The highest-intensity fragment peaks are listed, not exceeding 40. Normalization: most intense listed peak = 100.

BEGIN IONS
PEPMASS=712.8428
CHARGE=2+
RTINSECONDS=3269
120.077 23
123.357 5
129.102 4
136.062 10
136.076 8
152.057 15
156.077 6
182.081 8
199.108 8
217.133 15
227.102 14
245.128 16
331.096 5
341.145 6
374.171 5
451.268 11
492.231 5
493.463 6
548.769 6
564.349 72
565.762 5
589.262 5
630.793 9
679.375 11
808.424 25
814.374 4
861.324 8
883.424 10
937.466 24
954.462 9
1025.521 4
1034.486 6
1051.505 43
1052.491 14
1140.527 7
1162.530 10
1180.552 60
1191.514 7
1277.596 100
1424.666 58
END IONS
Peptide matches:
1) FPENEEDIRLY	99%
Modifications: none | Monoisotopic mass: 1423.6620 Da | Mass error: +6.4 ppm | Share of listed intensity explained: 78% | Bond coverage: 10 of 10 | Protein match: Zinc finger SWIM domain-containing protein 8 (ZSWIM8, A7E2V4) | Location: 113-123 | Residues whose order the peaks leave open: none
Fragment assignments: 136.08 is immonium Y, 182.08 is y1, 199.11 is int PE-28, 217.13 is a2, 227.10 is int PE, 245.13 is b2, 341.15 is int PEN, 374.17 is b3, 451.27 is y3, 564.35 is y4, 565.76 is b9^2, 630.79 is y10-17^2, 679.38 is y5, 808.42 is y6, 861.32 is b7, 937.47 is y7, 1034.49 is y8-17, 1051.51 is y8, 1162.53 is y9-18, 1180.55 is y9, 1277.60 is y10, 1424.67 is precursor

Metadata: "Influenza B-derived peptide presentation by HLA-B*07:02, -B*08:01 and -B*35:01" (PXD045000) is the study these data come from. The sample was prepared from Homo sapiens. Recorded for this sample: strain: C1R.B*35:01; material: B-lymphoblastoid cells; genotype: transfected with HLA-B*35:01; treatment: uninfected; extract: HLA class I peptides immunopurified with W6/32 antibody; fraction: pool 1. Digestion enzyme: none used. Note that the instrument was Q Exactive.